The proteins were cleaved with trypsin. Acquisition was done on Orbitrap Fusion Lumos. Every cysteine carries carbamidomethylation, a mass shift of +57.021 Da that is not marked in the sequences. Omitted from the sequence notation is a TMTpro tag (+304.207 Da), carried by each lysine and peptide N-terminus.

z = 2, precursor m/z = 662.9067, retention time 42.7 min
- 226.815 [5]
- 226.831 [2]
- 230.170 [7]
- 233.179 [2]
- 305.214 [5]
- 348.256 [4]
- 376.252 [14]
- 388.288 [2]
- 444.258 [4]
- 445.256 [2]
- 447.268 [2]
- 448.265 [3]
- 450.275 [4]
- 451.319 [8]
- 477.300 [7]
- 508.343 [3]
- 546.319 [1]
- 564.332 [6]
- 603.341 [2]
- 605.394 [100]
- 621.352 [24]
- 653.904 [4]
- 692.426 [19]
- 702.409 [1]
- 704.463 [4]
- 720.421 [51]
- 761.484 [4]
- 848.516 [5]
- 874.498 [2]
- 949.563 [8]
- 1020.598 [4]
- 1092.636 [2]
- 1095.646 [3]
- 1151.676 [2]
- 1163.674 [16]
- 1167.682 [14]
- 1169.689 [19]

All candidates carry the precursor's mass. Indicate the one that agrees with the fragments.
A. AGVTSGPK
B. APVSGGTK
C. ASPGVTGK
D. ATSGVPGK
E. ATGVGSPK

D, namely ATSGVPGK. Count the b and y ions that match: 7 for A, 4 for B, 5 for C, 13 for D and 7 for E.

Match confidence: 0.99
Peak identities: y1 451.319 | y2 508.343 | y3 605.394 | y4 704.463 | y5 761.484 | y6 848.516 | y7 949.563 | b1 376.252 | b2 477.300 | b3 564.332 | b4 621.352 | b5 720.421 | b7 874.498 | b3-H2O 546.319 | b4-H2O 603.341 | b5-H2O 702.409 | a1 348.256 | a5 692.426 | p-H2O++ 653.904 | whole tag 305.214